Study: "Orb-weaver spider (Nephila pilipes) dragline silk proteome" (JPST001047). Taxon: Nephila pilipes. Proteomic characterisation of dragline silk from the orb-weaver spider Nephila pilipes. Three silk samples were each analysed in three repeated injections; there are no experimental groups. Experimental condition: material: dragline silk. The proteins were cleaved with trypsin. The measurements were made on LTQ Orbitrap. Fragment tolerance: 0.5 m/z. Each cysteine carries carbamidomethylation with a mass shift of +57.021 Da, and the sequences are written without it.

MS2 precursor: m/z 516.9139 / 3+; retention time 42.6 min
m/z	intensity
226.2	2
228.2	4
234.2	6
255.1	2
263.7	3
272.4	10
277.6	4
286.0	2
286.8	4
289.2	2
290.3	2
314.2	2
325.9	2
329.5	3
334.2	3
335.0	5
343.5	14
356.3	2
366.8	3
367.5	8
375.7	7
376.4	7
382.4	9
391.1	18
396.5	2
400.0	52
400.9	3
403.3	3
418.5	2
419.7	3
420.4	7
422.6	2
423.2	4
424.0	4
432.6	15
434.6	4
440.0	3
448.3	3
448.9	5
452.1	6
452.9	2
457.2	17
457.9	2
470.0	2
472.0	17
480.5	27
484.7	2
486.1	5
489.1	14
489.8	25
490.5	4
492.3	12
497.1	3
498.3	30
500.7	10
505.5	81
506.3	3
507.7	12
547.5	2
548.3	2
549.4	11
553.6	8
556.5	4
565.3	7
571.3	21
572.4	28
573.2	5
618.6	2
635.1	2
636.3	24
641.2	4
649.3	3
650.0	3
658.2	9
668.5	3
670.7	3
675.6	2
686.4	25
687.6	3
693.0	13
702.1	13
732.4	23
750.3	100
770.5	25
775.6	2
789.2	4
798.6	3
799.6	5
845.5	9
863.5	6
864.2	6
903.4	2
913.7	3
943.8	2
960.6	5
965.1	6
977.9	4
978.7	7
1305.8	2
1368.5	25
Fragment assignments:
234.2: y2
420.4: y3
549.4: y4
636.3: y5
750.3: y6
863.5: y7
432.6: y7^2+
978.7: y8
489.8: y8^2+
472.0: b5
571.3: b6
686.4: b7
343.5: b7^2+
799.6: b8
400.0: b8^2+
457.2: b9^2+
500.7: b10^2+
565.3: b11^2+
658.2: b12^2+
732.4: y6-H2O
845.5: y7-H2O
391.1: b8-H2O^2+
693.0: b13-H2O^2+
702.1: b13^2+ or y13-H2O^2+
687.6: b7 M+1
Possible identities: {"KNGN[Deamidated]GVN[Deamidated]LNSEWSK": "40%", "KN[Deamidated]GNGVN[Deamidated]LNSEWSK": "30%", "KN[Deamidated]GN[Deamidated]GVNLNSEWSK": "20%"}
Organism: Nephila pilipes
Observed mass: 1547.720 Da